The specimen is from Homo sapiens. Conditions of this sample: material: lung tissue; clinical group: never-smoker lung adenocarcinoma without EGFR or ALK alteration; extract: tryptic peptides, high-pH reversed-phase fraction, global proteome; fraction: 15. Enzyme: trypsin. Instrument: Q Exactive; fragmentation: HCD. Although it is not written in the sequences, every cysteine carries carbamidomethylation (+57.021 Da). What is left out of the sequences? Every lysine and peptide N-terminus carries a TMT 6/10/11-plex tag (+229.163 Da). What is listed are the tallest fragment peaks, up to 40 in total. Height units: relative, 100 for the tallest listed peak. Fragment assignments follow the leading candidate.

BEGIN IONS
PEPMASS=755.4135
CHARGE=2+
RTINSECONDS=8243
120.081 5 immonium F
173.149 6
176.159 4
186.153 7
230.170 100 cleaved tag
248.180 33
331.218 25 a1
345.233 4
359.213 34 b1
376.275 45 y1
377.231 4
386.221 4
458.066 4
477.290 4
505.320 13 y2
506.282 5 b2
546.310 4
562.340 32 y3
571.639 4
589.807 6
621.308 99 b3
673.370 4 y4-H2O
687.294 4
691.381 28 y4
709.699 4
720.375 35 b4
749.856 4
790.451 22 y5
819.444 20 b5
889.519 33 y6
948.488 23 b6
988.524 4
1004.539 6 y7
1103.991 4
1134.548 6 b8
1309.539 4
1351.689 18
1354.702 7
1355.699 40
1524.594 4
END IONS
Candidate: EFDVVEGEK
Chance of being right: 99%
Other contenders: nothing close
Mods: only the fixed ones
Formula: C62[13C]8H110N12[15N]2O22
Calculated mass: 1508.8128 Da
Error: -0.2 ppm
Matched intensity: 75%
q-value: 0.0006